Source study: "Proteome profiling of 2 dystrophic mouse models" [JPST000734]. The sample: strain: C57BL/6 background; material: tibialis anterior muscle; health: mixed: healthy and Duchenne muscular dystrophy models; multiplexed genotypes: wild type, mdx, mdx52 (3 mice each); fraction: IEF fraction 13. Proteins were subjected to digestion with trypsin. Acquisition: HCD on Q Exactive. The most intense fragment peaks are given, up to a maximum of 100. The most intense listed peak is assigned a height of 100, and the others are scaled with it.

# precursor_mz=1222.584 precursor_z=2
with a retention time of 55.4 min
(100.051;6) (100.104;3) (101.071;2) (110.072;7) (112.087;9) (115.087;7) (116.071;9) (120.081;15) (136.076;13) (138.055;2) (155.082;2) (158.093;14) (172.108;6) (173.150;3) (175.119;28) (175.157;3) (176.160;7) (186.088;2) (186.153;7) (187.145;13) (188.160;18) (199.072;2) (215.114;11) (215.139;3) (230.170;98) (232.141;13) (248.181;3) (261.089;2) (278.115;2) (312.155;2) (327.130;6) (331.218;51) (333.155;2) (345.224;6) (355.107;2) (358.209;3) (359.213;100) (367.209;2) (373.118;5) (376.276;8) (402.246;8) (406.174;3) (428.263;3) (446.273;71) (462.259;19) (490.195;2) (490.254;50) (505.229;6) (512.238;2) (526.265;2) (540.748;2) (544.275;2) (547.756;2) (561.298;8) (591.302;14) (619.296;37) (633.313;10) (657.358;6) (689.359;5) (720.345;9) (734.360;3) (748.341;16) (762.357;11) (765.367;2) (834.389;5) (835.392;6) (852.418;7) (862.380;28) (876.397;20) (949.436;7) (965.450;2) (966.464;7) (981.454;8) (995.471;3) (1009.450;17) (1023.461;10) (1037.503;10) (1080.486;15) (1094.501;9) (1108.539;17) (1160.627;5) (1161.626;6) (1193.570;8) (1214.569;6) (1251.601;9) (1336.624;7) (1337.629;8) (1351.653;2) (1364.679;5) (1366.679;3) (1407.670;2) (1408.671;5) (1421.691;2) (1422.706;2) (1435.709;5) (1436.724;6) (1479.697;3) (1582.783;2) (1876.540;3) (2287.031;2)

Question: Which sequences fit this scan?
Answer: (+229.16)-EMEENFALE(+14.02)AANYQDTIGR
Estimated probability: 0.90

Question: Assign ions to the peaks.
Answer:
101.071 Q immonium
112.087 R-17 immonium
120.081 F immonium
136.076 Y immonium
158.093 y1-17
175.119 y1
186.088 int AN
187.145 int TI-28
215.114 y2-17
215.139 int TI
230.170 intact tag
232.141 y2
261.089 int ME
278.115 int NY
331.218 a1
333.155 int NFA
345.224 y3
359.213 b1
406.174 int NYQ
428.263 y4-18
446.273 y4
462.259 a2
490.254 b2
544.275 y5-17
561.298 y5
591.302 a3
619.296 b3
689.359 y6
720.345 a4
748.341 b4
834.389 a5
835.392 y7-17
852.418 y7
862.380 b5
949.436 y8-17
966.464 y8
981.454 a6
1009.450 b6
1037.503 y9
1080.486 b7
1108.539 y10
1193.570 b8
1251.601 y11
1336.624 b9
1337.629 b9 isotope
1364.679 y12
1407.670 b10
1435.709 y13
1436.724 y13 isotope
1582.783 y14